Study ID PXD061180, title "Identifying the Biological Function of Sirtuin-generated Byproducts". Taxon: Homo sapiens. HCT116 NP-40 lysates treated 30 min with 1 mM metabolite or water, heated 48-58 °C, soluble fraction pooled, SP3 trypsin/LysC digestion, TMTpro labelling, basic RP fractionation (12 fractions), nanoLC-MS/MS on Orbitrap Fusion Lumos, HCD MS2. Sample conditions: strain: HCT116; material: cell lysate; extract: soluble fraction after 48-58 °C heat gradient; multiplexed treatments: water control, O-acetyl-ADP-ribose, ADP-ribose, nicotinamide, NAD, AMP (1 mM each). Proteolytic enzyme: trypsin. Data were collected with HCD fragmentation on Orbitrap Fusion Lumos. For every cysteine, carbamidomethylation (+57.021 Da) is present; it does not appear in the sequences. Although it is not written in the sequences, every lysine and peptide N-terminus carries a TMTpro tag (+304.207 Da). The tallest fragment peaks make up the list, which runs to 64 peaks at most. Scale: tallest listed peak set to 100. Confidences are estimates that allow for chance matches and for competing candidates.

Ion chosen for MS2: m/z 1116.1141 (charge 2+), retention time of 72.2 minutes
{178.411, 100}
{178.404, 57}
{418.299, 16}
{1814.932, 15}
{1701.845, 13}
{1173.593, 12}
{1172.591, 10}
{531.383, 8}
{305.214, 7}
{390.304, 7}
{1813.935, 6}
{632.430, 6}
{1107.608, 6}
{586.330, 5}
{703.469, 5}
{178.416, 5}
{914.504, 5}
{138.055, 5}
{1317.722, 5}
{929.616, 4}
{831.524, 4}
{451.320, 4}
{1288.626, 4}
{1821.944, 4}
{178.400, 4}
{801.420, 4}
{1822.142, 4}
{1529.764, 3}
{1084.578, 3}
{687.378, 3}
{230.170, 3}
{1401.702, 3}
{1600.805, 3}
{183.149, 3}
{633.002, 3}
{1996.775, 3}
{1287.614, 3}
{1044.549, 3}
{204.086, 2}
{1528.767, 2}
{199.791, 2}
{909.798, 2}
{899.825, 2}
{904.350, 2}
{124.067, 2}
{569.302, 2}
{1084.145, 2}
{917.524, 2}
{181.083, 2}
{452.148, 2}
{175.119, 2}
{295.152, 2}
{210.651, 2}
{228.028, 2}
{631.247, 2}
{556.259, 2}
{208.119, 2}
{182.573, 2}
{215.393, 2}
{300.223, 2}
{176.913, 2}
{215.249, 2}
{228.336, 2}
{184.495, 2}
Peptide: ILTAQLDEELGGTPVQSR [0.99]
PTMs: only the fixed ones
Elemental formula: C90[13C]7H164N24[15N]2O33
Monoisotopic mass: 2230.2130 Da
Precursor mass error: +0.3 ppm
Matched intensity: 30%
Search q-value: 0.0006
From protein: Gelsolin (GSN, P06396)
Location: 508-525
Peptide ends: one end was not made by the enzyme
Matched peaks:
175.119 → y1
305.214 → cleaved tag
390.304 → a1
418.299 → b1
531.383 → b2
569.302 → y5-NH3
586.330 → y5
632.430 → b3
687.378 → y6
703.469 → b4
801.420 → y8
831.524 → b5
914.504 → y9
1107.608 → precursor-NH3++
1172.591 → y11
1173.593 → y11 13C
1287.614 → y12
1317.722 → b9
1528.767 → y14
1529.764 → y14 13C
1813.935 → y17